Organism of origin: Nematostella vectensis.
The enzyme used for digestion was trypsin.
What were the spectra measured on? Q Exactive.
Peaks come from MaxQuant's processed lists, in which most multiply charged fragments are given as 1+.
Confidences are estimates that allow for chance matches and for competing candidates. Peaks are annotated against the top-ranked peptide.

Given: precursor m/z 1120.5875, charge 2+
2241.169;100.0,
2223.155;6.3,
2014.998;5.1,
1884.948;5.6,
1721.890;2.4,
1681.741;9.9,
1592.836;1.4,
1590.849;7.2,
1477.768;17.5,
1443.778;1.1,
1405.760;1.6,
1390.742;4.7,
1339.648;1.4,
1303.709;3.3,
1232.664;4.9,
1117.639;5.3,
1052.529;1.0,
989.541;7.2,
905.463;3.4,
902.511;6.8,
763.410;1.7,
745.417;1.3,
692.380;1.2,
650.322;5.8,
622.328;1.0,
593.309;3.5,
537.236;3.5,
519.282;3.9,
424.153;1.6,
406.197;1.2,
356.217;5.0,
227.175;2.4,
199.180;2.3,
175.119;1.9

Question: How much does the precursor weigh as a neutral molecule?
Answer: Neutral mass = 2 × (m/z − 1.00728) = 2239.160 Da.

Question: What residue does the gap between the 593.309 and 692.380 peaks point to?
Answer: They sit 99.071 apart, and that matches valine (V) (residue mass 99.068).

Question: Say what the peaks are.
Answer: y1 = 175.119 | a2 = 199.180 | b2 = 227.175 | b3 = 356.217 | IEY internal = 406.197 | EYM internal = 424.153 | b4 = 519.282 | IEYM internal = 537.236 | y5 = 593.309 | a5 = 622.328 | b5 = 650.322 | y6 = 692.380 | b6 = 763.410 | y8 = 902.511 | y9 = 989.541 | y10 = 1117.639 | y11 = 1232.664 | y12 = 1303.709 | y13 = 1390.742 | y14 = 1477.768 | y15 = 1590.849 | y16 = 1721.890 | y17 = 1884.948

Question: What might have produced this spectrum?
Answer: IIEYMISSADKSPLVSMTVR, probability 99%

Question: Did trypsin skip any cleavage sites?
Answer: Yes, 1: after K11.

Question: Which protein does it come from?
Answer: Formimidoyltransferase-cyclodeaminase (NEMVEDRAFT_v1g162049, A7RRV9), residues 353 to 372.

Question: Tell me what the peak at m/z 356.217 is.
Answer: You are looking at b3 at m/z 356.217, which corresponds to the first 3 residues (IIE), charge 1+.